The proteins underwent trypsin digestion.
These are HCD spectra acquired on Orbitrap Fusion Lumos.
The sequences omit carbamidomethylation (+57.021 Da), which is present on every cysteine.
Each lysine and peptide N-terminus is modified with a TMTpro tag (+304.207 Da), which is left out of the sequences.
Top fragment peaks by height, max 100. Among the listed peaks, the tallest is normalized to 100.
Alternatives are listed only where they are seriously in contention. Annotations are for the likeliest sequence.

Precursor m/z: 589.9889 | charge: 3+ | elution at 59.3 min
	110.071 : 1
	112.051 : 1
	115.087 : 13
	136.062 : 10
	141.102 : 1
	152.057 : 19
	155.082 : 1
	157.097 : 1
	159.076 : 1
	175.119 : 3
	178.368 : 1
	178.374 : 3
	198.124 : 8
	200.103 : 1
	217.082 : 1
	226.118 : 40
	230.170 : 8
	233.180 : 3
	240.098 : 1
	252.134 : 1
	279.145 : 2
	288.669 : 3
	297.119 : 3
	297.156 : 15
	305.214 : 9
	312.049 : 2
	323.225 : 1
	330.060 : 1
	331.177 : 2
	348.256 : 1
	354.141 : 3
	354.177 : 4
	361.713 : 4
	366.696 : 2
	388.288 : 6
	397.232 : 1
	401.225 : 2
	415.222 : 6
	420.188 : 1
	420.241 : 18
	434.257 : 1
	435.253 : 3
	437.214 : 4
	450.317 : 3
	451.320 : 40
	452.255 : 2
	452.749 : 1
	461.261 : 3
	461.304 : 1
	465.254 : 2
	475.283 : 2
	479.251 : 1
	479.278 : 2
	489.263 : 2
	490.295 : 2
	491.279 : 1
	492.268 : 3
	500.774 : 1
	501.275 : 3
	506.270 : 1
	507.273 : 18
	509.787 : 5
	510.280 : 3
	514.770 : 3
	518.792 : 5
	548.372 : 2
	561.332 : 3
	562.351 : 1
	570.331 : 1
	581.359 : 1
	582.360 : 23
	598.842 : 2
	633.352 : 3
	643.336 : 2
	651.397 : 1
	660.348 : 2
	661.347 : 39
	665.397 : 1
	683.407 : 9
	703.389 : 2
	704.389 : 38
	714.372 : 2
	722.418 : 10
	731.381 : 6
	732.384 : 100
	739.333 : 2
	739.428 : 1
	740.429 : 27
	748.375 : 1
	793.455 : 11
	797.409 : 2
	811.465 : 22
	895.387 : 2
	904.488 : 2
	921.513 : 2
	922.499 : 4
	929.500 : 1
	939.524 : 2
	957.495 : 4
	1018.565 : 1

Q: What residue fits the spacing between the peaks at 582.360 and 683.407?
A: Measured gap 101.047 versus residue mass 101.048: a match to threonine (T).

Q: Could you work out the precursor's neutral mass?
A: The expression (m/z − 1.00728) × 3 evaluates to 1766.945 Da.

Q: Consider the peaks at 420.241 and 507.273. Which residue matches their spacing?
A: The peaks are 87.032 apart, matching serine (S) with residue mass 87.032.

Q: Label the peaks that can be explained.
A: 451.32 = y(1)+ +K; 582.36 = y(2)+ +M; 683.41 = y(3)+ +T; 740.43 = y(4)+ +G; 811.47 = y(5)+ +A; 939.52 = y(6)+ +Q; 518.79 = y(7)++ +P; 420.24 = b(1)+ +D; 507.27 = b(2)+ +S; 661.35 = b(4)+ +PG; 732.38 = b(5)+ +A; 957.50 = b(7)+ +PQ; 665.40 = y(3)-H2O+; 722.42 = y(4)-H2O+; 361.71 = y(4)-H2O++; 793.46 = y(5)-H2O+; 397.23 = y(5)-H2O++; 921.51 = y(6)-H2O+; 922.50 = y(6)-NH3+; 461.26 = y(6)-H2O++; 1018.57 = y(7)-H2O+; 509.79 = y(7)-H2O++; 510.28 = y(7)-NH3++; 489.26 = b(2)-H2O+; 643.34 = b(4)-H2O+; 714.37 = b(5)-H2O+; 479.28 = a(2)+; 633.35 = a(4)+; 704.39 = a(5)+; 929.50 = a(7)+; 155.08 = int(PG); 159.08 = int(GT); 198.12 = int(PQ-CO); 200.10 = int(QA); 226.12 = int(PQ); 297.16 = int(APQ); 354.18 = int(GAPQ); 305.21 = intact tag

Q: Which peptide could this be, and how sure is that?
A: DSPGAPQAGTMK
Chance of being right: 99%